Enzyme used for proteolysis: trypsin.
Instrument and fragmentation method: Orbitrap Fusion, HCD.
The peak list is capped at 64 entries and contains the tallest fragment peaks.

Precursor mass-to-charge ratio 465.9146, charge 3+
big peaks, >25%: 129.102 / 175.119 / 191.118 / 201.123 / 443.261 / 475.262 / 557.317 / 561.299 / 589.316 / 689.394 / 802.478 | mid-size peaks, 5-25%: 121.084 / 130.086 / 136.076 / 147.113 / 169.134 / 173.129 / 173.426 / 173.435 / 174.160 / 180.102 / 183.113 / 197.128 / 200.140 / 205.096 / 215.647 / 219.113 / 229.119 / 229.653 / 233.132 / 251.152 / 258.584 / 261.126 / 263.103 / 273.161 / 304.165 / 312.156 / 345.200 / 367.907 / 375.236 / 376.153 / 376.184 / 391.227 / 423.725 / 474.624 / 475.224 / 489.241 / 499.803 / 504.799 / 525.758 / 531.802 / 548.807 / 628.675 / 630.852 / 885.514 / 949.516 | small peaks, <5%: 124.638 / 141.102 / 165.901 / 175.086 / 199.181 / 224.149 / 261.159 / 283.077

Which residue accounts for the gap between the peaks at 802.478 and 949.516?
For a gap of 147.038, the match is methionine (M) with oxidation, with residue mass 147.035.

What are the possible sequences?
AFDLM[Oxidation]LKGESIR
ID confidence: 99%

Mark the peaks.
{"175.12": "y1", "375.24": "y3", "561.30": "y5", "689.39": "y6", "345.20": "y6++", "802.48": "y7", "949.52": "y8", "475.26": "y8++", "531.80": "y9++", "589.32": "y10++", "219.11": "b2", "885.51": "y8-CH4SO", "443.26": "y8-CH4SO++", "499.80": "y9-CH4SO++", "557.32": "y10-CH4SO++", "191.12": "a2", "173.13": "int. SI-CO", "183.11": "int. SI-H2O", "201.12": "int. SI", "229.12": "int. DL", "233.13": "int. LM[Oxidation]-CO", "261.13": "int. LM[Oxidation]", "263.10": "int. FD", "376.15": "int. DLM[Oxidation]", "376.18": "int. FDL", "489.24": "int. DLM[Oxidation]L"}